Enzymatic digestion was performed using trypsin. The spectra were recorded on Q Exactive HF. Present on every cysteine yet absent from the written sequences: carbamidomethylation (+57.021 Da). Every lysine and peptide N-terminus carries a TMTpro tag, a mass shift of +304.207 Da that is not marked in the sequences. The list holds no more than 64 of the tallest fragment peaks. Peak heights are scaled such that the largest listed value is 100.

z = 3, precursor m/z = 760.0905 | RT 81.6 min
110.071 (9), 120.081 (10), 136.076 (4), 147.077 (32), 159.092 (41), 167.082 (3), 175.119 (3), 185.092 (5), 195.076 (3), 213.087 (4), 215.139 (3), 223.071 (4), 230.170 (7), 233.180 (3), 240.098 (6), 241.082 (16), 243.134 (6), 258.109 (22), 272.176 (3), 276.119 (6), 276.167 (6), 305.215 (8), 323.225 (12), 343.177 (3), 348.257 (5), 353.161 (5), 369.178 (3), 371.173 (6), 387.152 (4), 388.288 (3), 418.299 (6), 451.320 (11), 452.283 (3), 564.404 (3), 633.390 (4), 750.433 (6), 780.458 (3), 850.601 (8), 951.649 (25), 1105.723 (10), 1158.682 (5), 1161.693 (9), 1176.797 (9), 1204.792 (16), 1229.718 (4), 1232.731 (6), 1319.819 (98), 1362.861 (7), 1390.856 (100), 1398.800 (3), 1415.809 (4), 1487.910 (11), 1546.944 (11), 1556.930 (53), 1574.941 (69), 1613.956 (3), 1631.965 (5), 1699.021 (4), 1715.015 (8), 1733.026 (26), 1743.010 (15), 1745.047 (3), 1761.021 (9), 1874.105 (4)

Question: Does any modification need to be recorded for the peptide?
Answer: No.

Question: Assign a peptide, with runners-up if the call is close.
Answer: LKTPGVDAPSWLEEQ - 0.99

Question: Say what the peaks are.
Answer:
ion	m/z
y1	147.077
imm(W)	159.092
internal PS-18	167.082
internal PS	185.092
internal LE-28	215.139
internal LE	243.134
y2-18	258.109
y2	276.119
whole tag	305.215
internal PSW-18	353.161
internal PGVD	369.178
internal PSW	371.173
y3-18	387.152
b1	418.299
b2	850.601
b3	951.649
b5	1105.723
a6	1176.797
b6	1204.792
b7	1319.819
a8	1362.861
b8	1390.856
b9	1487.910
a10	1546.944
b10-18	1556.930
b10	1574.941
a11	1733.026
b11-18	1743.010
b11	1761.021
b12	1874.105

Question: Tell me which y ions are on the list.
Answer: y1 and y2.